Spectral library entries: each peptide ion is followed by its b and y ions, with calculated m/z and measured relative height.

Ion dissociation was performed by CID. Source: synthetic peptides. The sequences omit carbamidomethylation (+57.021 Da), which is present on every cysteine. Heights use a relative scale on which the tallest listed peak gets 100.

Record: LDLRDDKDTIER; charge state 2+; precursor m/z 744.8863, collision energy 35
[229.12]=1 = b2+
[304.16]=1 = y2+
[342.20]=1 = b3+
[381.21]=1 = y6++
[417.25]=1 = y3+
[486.24]=1 = b8++
[496.24]=1 = y8++
[498.30]=1 = b4+
[518.29]=10 = y4+
[574.29]=1 = y9++
[613.33]=2 = b5+
[630.83]=100 = y10++
[633.32]=2 = y5+
[657.83]=1 = b11++
[688.34]=1 = y11++
[728.36]=5 = b6+
[761.42]=5 = y6+
[856.45]=1 = b7+
[876.44]=2 = y7+
[971.48]=5 = b8+
[991.47]=1 = y8+
[1072.53]=1 = b9+
[1147.57]=1 = y9+
[1185.61]=1 = b10+
[1314.65]=1 = b11+

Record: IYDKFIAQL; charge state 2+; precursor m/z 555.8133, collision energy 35
[260.16]=11 = y2+
[277.15]=26 = b2+
[331.20]=25 = y3+
[360.23]=1 = y6++
[390.72]=1 = b6++
[392.18]=7 = b3+
[417.74]=1 = y7++
[426.24]=3 = b7++
[444.28]=5 = y4+
[490.27]=100 = b8++
[499.27]=3 = y8++
[520.28]=8 = b4+
[591.35]=6 = y5+
[667.34]=7 = b5+
[719.45]=9 = y6+
[780.43]=61 = b6+
[834.47]=78 = y7+
[851.47]=35 = b7+
[979.52]=19 = b8+
[997.54]=9 = y8+

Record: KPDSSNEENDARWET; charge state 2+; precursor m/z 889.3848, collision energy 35
[341.18]=9 = b3+
[379.67]=1 = b7++
[428.21]=1 = b4+
[435.19]=1 = y3+
[444.19]=1 = b8++
[446.20]=1 = y7++
[501.21]=1 = b9++
[515.25]=3 = b5+
[575.24]=1 = y9++
[591.29]=7 = y4+
[594.24]=1 = b11++
[629.29]=3 = b6+
[662.33]=100 = y5+
[672.29]=12 = b12++
[719.30]=1 = y12++
[758.33]=9 = b7+
[765.33]=14 = b13++
[777.35]=7 = y6+
[825.34]=33 = y14++
[829.86]=70 = b14++
[891.40]=2 = y7+
[1001.42]=4 = b9+
[1020.44]=16 = y8+
[1116.44]=67 = b10+
[1149.48]=6 = y9+
[1187.48]=4 = b11+
[1263.52]=7 = y10+
[1343.58]=2 = b12+
[1350.56]=8 = y11+
[1437.59]=38 = y12+
[1552.61]=30 = y13+
[1649.67]=7 = y14+
[1658.70]=1 = b14+

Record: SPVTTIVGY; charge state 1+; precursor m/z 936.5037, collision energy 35
[284.16]=3 = b3+
[338.17]=2 = y3+
[385.21]=6 = b4+
[451.26]=2 = y4+
[486.26]=9 = b5+
[552.30]=3 = y5+
[599.34]=62 = b6+
[653.35]=10 = y6+
[698.41]=100 = b7+
[752.42]=1 = y7+
[755.43]=41 = b8+
[849.47]=1 = y8+

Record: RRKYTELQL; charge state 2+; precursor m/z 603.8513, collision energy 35
[260.16]=5 = y2+
[313.21]=5 = b2+
[353.21]=5 = b5++
[373.24]=3 = y3+
[417.73]=52 = b6++
[441.30]=7 = b3+
[447.75]=8 = y7++
[474.27]=21 = b7++
[502.29]=1 = y4+
[525.80]=11 = y8++
[538.30]=100 = b8++
[705.42]=3 = b5+
[766.40]=3 = y6+
[834.46]=3 = b6+
[894.49]=6 = y7+
[1050.59]=1 = y8+
[1075.60]=1 = b8+

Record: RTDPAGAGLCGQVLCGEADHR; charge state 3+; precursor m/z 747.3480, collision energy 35
[214.11]=1 = y3++
[249.62]=1 = y4++
[258.16]=1 = b2+
[271.14]=1 = b5++
[299.65]=2 = b6++
[312.18]=33 = y2+
[314.15]=1 = y5++
[335.17]=2 = b7++
[342.66]=2 = y6++
[363.68]=5 = b8++
[373.18]=39 = b3+
[420.22]=6 = b9++
[422.67]=8 = y7++
[427.20]=6 = y3+
[470.24]=5 = b4+
[479.21]=12 = y8++
[498.24]=14 = y4+
[500.24]=8 = b10++
[528.75]=14 = y9++
[541.27]=12 = b5+
[592.78]=26 = y10++
[598.29]=8 = b6+
[621.29]=6 = y11++
[627.28]=10 = y5+
[642.31]=48 = b13++
[669.33]=17 = b7+
[684.31]=44 = y6+
[698.85]=21 = b14++
[701.30]=12 = y12++
[726.35]=28 = b8+
[757.85]=1 = y13++
[778.87]=8 = b15++
[786.36]=11 = y14++
[807.38]=2 = b16++
[821.87]=2 = y15++
[839.44]=30 = b9+
[844.34]=60 = y7+
[850.39]=8 = y16++
[871.90]=3 = b17++
[885.90]=1 = y17++
[907.42]=3 = b18++
[934.43]=100 = y18++
[957.42]=66 = y8+
[964.93]=8 = b19++
[991.94]=3 = y19++
[999.47]=17 = b10+
[1042.47]=4 = y20++
[1056.49]=23 = y9+
[1184.55]=18 = y10+
[1241.57]=7 = y11+
[1283.62]=12 = b13+
[1396.70]=7 = b14+
[1401.60]=3 = y12+
[1514.68]=1 = y13+
[1556.73]=4 = b15+
[1571.71]=1 = y14+
[1928.86]=1 = b19+

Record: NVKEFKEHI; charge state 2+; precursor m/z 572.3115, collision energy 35
[214.12]=10 = b2+
[269.16]=14 = y2+
[342.21]=9 = b3+
[398.20]=3 = y3+
[465.76]=41 = y7++
[471.26]=18 = b4+
[506.76]=100 = b8++
[526.30]=28 = y4+
[618.32]=15 = b5+
[673.37]=20 = y5+
[746.42]=7 = b6+
[802.41]=38 = y6+
[875.46]=9 = b7+
[930.50]=29 = y7+
[1012.52]=2 = b8+

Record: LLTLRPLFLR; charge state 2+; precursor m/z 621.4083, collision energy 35
[175.12]=4 = y1+
[227.18]=10 = b2+
[288.20]=4 = y2+
[299.21]=1 = b5++
[323.21]=1 = y5++
[328.22]=9 = b3+
[347.73]=1 = b6++
[401.26]=5 = y6++
[404.28]=1 = b7++
[435.27]=6 = y3+
[441.31]=2 = b4+
[457.80]=13 = y7++
[477.81]=4 = b8++
[508.32]=15 = y8++
[534.35]=7 = b9++
[548.36]=5 = y4+
[564.87]=8 = y9++
[597.41]=40 = b5+
[645.41]=100 = y5+
[694.46]=3 = b6+
[801.51]=3 = y6+
[807.55]=10 = b7+
[914.59]=2 = y7+
[954.61]=28 = b8+
[1015.64]=1 = y8+
[1067.70]=62 = b9+
[1128.73]=1 = y9+

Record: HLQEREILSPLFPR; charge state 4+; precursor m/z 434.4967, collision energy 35
[136.59]=1 = y2++
[175.12]=2 = y1+
[210.12]=5 = y3++
[251.15]=1 = b2+
[265.14]=1 = b6+++
[272.17]=29 = y2+
[302.83]=1 = b7+++
[315.19]=100 = y5++
[332.68]=1 = b5++
[340.53]=2 = b8+++
[358.71]=12 = y6++
[369.54]=15 = b9+++
[379.21]=1 = b3+
[397.20]=1 = b6++
[401.89]=26 = b10+++
[409.91]=1 = y10+++
[415.25]=1 = y7++
[419.24]=99 = y3+
[439.58]=4 = b11+++
[452.93]=1 = y11+++
[453.74]=5 = b7++
[488.61]=16 = b12+++
[495.61]=1 = y12+++
[508.25]=1 = b4+
[510.29]=34 = b8++
[520.96]=1 = b13+++
[532.32]=13 = y4+
[533.31]=4 = y13+++
[536.31]=1 = y9++
[553.80]=100 = b9++
[602.33]=8 = b10++
[629.38]=11 = y5+
[658.87]=59 = b11++
[664.35]=1 = b5+
[716.41]=1 = y6+
[732.40]=2 = b12++
[1019.56]=1 = b8+

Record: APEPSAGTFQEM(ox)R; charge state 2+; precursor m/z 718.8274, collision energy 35
[298.14]=19 = b3+
[322.15]=11 = y2+
[395.19]=1 = b4+
[414.19]=1 = y6++
[442.70]=2 = y7++
[451.20]=10 = y3+
[478.22]=3 = y8++
[482.22]=5 = b5+
[521.73]=4 = y9++
[553.26]=14 = b6+
[579.26]=16 = y4+
[610.28]=6 = b7+
[634.78]=11 = y11++
[683.31]=38 = y12++
[711.33]=12 = b8+
[726.32]=15 = y5+
[827.37]=12 = y6+
[858.40]=4 = b9+
[884.39]=49 = y7+
[955.43]=18 = y8+
[986.46]=4 = b10+
[1042.46]=10 = y9+
[1115.50]=9 = b11+
[1139.52]=100 = y10+
[1262.54]=2 = b12+
[1268.56]=13 = y11+
[1365.61]=1 = y12+

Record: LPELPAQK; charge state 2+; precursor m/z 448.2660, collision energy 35
[147.11]=1 = y1+
[211.14]=6 = b2+
[222.13]=3 = y4++
[275.17]=1 = y2+
[340.19]=6 = b3+
[343.20]=1 = y6++
[346.21]=1 = y3+
[391.72]=100 = y7++
[443.26]=7 = y4+
[453.27]=1 = b4+
[550.32]=1 = b5+
[556.35]=6 = y5+
[621.36]=1 = b6+
[685.39]=19 = y6+
[749.42]=2 = b7+
[782.44]=6 = y7+